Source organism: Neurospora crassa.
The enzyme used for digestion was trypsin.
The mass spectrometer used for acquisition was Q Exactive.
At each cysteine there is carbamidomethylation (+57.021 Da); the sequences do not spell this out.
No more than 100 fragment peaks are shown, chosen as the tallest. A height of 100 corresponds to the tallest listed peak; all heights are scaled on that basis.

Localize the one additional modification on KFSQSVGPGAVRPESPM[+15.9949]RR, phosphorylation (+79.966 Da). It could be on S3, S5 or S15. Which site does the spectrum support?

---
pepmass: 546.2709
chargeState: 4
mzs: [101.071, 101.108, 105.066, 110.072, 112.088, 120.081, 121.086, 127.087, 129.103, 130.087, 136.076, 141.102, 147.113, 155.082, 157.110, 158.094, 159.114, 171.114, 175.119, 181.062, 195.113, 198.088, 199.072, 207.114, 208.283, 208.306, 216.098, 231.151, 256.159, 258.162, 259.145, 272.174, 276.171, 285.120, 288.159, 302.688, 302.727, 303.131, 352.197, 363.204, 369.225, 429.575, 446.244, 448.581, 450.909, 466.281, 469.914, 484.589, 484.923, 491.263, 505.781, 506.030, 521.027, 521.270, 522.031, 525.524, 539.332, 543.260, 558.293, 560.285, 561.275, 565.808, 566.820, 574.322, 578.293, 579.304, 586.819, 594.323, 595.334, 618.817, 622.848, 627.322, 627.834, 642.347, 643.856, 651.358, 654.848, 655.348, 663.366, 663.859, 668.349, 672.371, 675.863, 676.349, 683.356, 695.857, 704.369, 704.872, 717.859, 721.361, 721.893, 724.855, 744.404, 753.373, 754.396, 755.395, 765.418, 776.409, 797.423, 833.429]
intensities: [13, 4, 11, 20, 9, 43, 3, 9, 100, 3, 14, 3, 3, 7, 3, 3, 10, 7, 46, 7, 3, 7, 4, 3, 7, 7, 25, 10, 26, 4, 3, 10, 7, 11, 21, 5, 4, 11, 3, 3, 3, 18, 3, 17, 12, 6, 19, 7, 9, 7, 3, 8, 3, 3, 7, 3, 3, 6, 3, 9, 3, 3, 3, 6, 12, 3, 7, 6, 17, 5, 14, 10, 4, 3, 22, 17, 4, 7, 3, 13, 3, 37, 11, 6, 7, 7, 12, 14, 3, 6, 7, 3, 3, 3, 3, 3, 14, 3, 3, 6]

The site is S15, that is, KFSQSVGPGAVRPES[+79.9663]PM[+15.9949]RR. What is seen for b5 at 578.293 and y12^2 at 724.855 fits S15 and does not fit S5. Ion(s) b3 at 363.204, b4 at 491.263 and b5 at 578.293: match for S15, no match for S3.

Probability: 99%
Peak labels:
* 175.119 = y1
* 288.159 = y4^2
* 724.855 = y12^2
* 276.171 = b2
* 363.204 = b3
* 491.263 = b4
* 578.293 = b5
* 157.110 = y1-H2O
* 158.094 = y1-NH3
* 256.159 = y4-CH4SO^2
* 675.863 = y12-H3PO4^2
* 704.369 = y13-H3PO4^2
* 797.423 = y15-H3PO4^2
* 258.162 = b2-H2O
* 259.145 = b2-NH3
* 560.285 = b5-H2O
* 561.275 = b5-NH3
* 521.270 = b11-NH3^2
* 755.395 = b15-H3PO4^2
* 101.108 = a1
* 285.120 = SQS-H2O internal
* 303.131 = SQS internal
* 101.071 = Imm-Q
* 112.088 = Imm-R-NH3
* 120.081 = Imm-F
* 121.086 = Imm-F+i
* 704.872 = y13-H3PO4^2+i